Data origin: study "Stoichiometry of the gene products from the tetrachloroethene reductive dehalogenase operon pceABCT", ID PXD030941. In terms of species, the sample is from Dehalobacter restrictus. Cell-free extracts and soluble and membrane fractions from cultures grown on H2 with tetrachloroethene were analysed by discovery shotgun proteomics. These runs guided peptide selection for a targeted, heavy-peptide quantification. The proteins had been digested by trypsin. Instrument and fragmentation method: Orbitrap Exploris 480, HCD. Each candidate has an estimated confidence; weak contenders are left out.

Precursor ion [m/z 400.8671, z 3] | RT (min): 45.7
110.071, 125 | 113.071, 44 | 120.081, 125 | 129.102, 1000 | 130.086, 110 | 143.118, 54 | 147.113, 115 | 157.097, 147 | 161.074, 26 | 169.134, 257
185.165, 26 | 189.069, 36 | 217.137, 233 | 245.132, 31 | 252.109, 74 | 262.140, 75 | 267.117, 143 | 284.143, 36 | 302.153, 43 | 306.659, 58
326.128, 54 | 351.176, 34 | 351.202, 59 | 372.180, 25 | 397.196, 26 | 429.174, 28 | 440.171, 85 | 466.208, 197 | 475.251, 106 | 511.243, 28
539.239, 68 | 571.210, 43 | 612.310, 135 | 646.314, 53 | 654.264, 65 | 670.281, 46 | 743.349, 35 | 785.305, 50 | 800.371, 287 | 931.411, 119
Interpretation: GVIMGMHNVDK
Assignment confidence: 99%
Other contenders: -
Chemical formula: C50H85N15O15S2
Error: +0.3 ppm
Explained intensity: 73%
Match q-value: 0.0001
Protein: Isocitrate dehydrogenase [NADP] (GQ588_09790, A0A857DJC6)
Taxon: Dehalobacter restrictus
Interpreted peaks: 147.113: y1, 262.140: y2, 475.251: y4, 612.310: y5, 306.659: y5++, 743.349: y6, 372.180: y6++, 800.371: y7, 931.411: y8, 466.208: y8++, 157.097: b2, 130.086: y1-NH3, 129.102: a2, 161.074: MG-CO internal, 189.069: MG internal, 217.137: IM-CO internal, 245.132: IM internal, 252.109: HN internal, 302.153: IMG internal, 326.128: GMH internal, 351.176: HNV internal, 440.171: GMHN internal, 110.071: imm H